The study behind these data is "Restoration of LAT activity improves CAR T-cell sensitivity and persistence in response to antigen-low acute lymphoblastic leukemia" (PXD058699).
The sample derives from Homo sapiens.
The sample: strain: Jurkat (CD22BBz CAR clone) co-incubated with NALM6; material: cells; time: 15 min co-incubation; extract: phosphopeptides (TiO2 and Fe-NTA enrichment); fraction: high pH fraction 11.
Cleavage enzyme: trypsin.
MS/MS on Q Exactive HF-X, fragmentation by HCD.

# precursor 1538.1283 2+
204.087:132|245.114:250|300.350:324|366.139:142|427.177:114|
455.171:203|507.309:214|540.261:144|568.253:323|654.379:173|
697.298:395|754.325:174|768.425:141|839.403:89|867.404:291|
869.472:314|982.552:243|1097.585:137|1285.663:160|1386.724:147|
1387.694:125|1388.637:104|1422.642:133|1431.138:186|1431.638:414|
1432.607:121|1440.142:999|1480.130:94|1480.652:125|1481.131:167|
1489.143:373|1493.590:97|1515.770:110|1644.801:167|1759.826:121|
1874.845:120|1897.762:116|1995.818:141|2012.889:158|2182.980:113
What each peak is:
  427.177 a4
  455.171 b4
  507.309 y4
  540.261 a5
  568.253 b5
  654.379 y5
  697.298 b6
  754.325 b7
  768.425 y6
  867.404 b8
  869.472 y7
  982.552 y8
  1097.585 y9
  1285.663 y11
  1386.724 y12
  1489.143 p-H3PO4(2+)
  1515.770 y13
  1644.801 y14
  1759.826 y15
  1874.845 y16
Candidate: MADHLEGLS(+79.97)S(+79.97)DDEETSTDITNFNLEK(+4.03), 0.99
PTMs: phosphorylation on S9, phosphorylation on S10 and a SILAC label on K26; Matched intensity: 50%; Protein match: PAX3- and PAX7-binding protein 1 (PAXBP1, Q9Y5B6); Protein's organism: Homo sapiens; Precursor neutral mass: 3074.242 Da; Residues the ladder does not order: M1-H4, S16-T17, N23-K26